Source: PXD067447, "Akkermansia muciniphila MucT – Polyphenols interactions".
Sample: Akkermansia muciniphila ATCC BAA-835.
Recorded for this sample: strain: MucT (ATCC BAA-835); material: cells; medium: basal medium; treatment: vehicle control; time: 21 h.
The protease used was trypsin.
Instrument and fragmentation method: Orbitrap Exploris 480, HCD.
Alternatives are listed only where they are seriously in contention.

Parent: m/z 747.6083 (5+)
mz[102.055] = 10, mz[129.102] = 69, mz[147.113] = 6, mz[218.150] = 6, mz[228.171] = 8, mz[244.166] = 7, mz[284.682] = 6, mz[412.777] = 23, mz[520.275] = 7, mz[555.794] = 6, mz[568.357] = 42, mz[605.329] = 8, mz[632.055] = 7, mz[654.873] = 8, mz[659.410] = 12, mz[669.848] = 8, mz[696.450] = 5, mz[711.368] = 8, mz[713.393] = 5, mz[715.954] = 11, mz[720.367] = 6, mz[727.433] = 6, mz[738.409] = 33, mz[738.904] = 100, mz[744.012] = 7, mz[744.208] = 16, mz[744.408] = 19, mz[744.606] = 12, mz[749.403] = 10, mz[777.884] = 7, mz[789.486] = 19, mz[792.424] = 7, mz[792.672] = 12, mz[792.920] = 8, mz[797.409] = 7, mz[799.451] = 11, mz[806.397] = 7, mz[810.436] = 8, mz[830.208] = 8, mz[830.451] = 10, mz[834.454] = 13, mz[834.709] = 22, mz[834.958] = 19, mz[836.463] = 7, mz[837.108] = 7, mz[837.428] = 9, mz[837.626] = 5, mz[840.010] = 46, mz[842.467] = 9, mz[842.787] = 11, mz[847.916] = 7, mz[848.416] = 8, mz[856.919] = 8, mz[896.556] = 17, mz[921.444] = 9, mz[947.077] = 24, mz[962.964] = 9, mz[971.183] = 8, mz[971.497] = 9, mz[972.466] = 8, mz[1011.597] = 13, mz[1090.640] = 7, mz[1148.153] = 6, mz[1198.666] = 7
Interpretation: GDVKPGDKIEAVETDGTETLTFLHIKDKKPARPK
ID confidence: near certain
Not ruled out: -
Formula: C165H273N45O53; Theoretical neutral mass: 3733.0050 Da; Backbone bonds with an ion: 20 of 33; Source protein: ATPase AAA-2 domain protein (Amuc_0059, B2ULB6); Location: 814-847; Taxon: Akkermansia muciniphila; Precursor neutral mass: 3733.005 Da
Labelled peaks: 129.10 y1-18 | 840.01 y14^2+ | 568.36 y5 | 947.08 y16^2+ | 412.78 y7^2+ | 744.41 precursor-17^5+ isotope | 789.49 y13^2+ | 896.56 y15^2+ | 744.21 precursor-17^5+ | 1011.60 y17^2+ | 744.61 precursor-17^5+ 2nd isotope | 659.41 y11^2+ | 715.95 y12^2+ | 799.45 y21^3+ | 102.06 Imm-E | 921.44 b18^2+ | 962.96 b19-18^2+ | 842.47 y22^3+ | 711.37 b14-18^2+ | 228.17 int. VK | 848.42 b17-17^2+ | 669.85 b13^2+ | 856.92 b17^2+ | 605.33 b12^2+ | 1090.64 y19^2+ | 806.40 b16^2+ | 797.41 b8 | 847.92 b17-18^2+ | 744.01 precursor-18^5+ | 244.17 y2 | 777.88 b15^2+ | 1198.67 y21^2+ | 520.28 b10^2+ | 284.68 y5^2+ | 1148.15 y20^2+ | 555.79 b11^2+ | 147.11 y1 | 720.37 b14^2+ | 727.43 y19^3+ | 696.45 y6